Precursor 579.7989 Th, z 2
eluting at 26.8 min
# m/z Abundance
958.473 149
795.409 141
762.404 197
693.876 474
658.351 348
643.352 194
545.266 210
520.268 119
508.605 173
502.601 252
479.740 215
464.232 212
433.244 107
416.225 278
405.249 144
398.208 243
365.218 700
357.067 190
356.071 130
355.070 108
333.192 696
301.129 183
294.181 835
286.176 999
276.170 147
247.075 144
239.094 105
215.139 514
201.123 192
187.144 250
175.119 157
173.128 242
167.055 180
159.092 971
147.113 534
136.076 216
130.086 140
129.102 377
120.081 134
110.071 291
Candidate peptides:
1) TVYHIQ(+0.98)PSGR (very high)
Modified residues: deamidation on Q6 | Elemental formula: C51H79N15O16 | Error: +0.3 ppm | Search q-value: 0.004 | Residues whose order the peaks leave open: T1-V2, P7-S8
Fragment assignments: 175.119 = y1; 416.225 = y4; 545.266 = y5; 658.351 = y6; 795.409 = y7; 398.208 = y7 2+; 958.473 = y8; 479.740 = y8 2+; 201.123 = b2; 464.232 = b8 2+; 520.268 = y9-H2O 2+; 173.128 = a2; 110.071 = immonium H; 136.076 = immonium Y

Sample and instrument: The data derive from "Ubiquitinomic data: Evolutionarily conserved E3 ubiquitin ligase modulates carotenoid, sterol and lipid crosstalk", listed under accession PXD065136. The sample was obtained from Phaffia rhodozyma. Sample details: strain: CBS 6938; material: cells; time: 12 h culture; extract: K-ε-GG ubiquitin remnant peptide enrichment. Proteolytic enzyme: trypsin. Spectra from Q Exactive HF-X, fragmentation method HCD.